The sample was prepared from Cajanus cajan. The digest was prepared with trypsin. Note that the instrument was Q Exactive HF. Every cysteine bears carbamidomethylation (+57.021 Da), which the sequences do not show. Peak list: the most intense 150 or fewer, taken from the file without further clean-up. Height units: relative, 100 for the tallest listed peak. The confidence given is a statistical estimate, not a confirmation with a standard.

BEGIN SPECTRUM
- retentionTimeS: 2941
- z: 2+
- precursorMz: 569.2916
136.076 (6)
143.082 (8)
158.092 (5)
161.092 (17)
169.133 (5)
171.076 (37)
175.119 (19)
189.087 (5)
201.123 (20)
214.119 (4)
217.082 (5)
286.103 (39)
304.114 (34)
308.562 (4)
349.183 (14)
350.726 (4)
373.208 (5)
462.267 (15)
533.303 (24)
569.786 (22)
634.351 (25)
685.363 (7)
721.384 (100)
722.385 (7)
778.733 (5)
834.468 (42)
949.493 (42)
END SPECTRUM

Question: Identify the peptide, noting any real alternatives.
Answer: STDLSTALSSR
Match probability: 0.99
Alternatives: none found

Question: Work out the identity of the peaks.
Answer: 175.12 y1, 349.18 y3, 462.27 y4, 533.30 y5, 634.35 y6, 721.38 y7, 834.47 y8, 949.49 y9, 189.09 b2, 304.11 b3, 158.09 y1-NH3, 171.08 b2-H2O, 286.10 b3-H2O, 161.09 a2, 201.12 LS internal, 217.08 TD internal, 373.21 LSTA internal, 722.39 y7 13C

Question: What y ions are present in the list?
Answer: y1, y3, y4, y5, y6, y7, y8 and y9.

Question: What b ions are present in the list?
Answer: b2 and b3.

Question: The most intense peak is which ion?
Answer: Ion: y7. m/z: 721.384. Corresponds to the last 7 residues (STALSSR), charge 1+.

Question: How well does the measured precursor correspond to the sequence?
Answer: That is an error of +1.2 ppm, since the calculated m/z is 569.2909.